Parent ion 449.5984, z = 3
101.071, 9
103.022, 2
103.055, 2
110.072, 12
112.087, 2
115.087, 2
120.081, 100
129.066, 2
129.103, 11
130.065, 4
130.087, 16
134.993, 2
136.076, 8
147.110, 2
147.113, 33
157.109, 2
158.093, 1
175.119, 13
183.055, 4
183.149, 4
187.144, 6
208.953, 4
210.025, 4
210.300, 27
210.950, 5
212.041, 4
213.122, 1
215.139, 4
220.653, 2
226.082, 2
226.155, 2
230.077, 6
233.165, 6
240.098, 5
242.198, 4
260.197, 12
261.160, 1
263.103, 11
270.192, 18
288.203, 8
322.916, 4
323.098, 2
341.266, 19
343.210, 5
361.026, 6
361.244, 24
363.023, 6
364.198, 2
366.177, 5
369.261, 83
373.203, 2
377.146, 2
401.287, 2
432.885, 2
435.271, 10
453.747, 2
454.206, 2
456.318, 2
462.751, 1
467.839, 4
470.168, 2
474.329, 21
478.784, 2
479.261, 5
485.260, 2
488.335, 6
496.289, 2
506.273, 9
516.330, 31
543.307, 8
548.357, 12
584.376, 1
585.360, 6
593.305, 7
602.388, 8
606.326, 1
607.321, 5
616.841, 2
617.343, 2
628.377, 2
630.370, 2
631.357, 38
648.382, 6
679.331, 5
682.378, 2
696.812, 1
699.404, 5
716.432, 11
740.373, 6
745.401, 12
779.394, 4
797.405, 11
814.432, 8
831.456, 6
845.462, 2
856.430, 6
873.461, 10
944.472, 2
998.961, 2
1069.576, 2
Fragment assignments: y1 147.113; y2 260.197; y3 361.244; y4 474.329; y5 602.388; y6 716.432; y7 831.456; b2 270.192; b3 369.261; b4 516.330; b5 631.357; b6 745.401; b6²⁺ 373.203; b7 873.461; y1-H2O 129.103; y1-NH3 130.087; y4-H2O 456.318; y5-H2O 584.376; y5-NH3 585.360; y6-NH3 699.404; y7-NH3 814.432; b6-H2O²⁺ 364.198; b7-NH3 856.430; b8-NH3²⁺ 485.260; b9-H2O 1069.576; a2 242.198; a3 341.266; a4 488.335; a7 845.462; int. LT-CO 187.144; int. LT 215.139; int. DN 230.077; int. FD 263.103; int. FDN 377.146; imm Q 101.071; imm R-NH3 112.087; imm F 120.081
Shortlist:
  RLVFDNQLTIK [99%]
Mods: none
Formula: C61H103N17O17
Monoisotopic mass: 1345.7718 Da
Precursor mass error: +1.2 ppm
Share of listed intensity explained: 65%
Cleavages seen: 9 of 10
Measured neutral mass: 1345.773 Da

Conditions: Sample: Homo sapiens. Experimental condition: strain: U2OS; material: cells; method: Q Exactive HF; fraction: F6. For digestion, trypsin was used. Fragmentation | HCD.